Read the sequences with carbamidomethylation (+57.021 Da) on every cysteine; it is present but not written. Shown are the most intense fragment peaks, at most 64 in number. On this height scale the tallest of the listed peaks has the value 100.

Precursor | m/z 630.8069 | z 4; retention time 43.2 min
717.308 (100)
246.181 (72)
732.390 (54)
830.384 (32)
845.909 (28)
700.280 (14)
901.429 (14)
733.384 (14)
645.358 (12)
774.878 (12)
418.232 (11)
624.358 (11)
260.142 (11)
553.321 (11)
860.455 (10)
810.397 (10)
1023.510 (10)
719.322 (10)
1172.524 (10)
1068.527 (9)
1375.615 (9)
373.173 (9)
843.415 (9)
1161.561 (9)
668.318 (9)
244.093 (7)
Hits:
1) KEDQTDIAAMKEHYQSGGLGDVK | 0.99
Calculated mass: 2519.1962 Da; Error: +0.9 ppm; Intensity explained: 82%; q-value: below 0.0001; Protein: Tryptophan--tRNA ligase (trpS, Q8DRR1); Protein positions: 257-279
Assigned peaks: 244.09 = int DQ | 246.18 = y2 | 260.14 = int MK | 373.17 = b3 | 418.23 = y4 | 645.36 = y7 | 700.28 = b6-NH3 | 717.31 = b6 | 732.39 = y8 | 774.88 = y14 2+ | 810.40 = y15 2+ | 830.38 = b7 | 843.42 = y9-NH3 | 845.91 = y16 2+ | 860.46 = y9 | 901.43 = b8 | 1023.51 = y10

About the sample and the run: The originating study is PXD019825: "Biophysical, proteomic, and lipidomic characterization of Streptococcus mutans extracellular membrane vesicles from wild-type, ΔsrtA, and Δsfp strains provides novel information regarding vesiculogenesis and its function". The sample analysed here came from Streptococcus mutans serotype C. Conditions of this sample: material: cytoplasmic membrane; medium: Terleckyj defined medium; genotype: srtA deletion. Enzymatic digestion was performed using trypsin. What were the spectra measured on? Q Exactive HF.